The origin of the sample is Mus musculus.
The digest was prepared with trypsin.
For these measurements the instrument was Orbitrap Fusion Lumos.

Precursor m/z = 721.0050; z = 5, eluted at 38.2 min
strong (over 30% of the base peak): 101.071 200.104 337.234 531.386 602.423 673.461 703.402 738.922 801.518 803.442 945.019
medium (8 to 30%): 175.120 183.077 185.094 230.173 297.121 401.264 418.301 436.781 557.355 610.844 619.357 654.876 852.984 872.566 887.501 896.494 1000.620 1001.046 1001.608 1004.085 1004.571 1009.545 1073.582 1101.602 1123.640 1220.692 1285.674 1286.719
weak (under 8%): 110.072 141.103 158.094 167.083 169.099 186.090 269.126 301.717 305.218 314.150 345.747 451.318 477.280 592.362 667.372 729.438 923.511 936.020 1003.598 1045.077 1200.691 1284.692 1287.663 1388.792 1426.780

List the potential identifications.
(tmtpro)-ILAAQAQLSAQGGAQPSVEAPAPPRPTATQLTR - 99%

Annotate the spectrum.
Q immonium = 101.071; internal-AP-CO = 141.103; y1-NH3 = 158.094; internal-PS-H2O = 167.083; internal-AP = 169.099; y1 = 175.120; internal-PS = 185.094; internal-QG = 186.090; internal-AQ = 200.104; cleaved tag = 305.218; internal-AQGG = 314.150; b1 = 418.301; b2 = 531.386; b3 = 602.423; y11-NH3 2+ = 610.844; y11 2+ = 619.357; y12 2+ = 654.876; b4 = 673.461; y13 2+ = 703.402; y14 2+ = 738.922; b5 = 801.518; y15 2+ = 803.442; y16 2+ = 852.984; b6 = 872.566; y8 = 887.501; y17 2+ = 896.494; y18-H2O 2+ = 936.020; y18 2+ = 945.019; b7 = 1000.620; y11-NH3 = 1220.692

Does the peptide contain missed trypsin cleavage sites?
None present.

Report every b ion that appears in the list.
b1, b2, b3, b4, b5, b6 and b7.

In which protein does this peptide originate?
Mitochondrial glutamate carrier 1 (Slc25a22, Q9D6M3), residues 143 to 175.

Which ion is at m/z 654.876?
m/z 654.876 is assigned as y12 2+, that is, the last 12 residues (APPRPTATQLTR), charge 2+.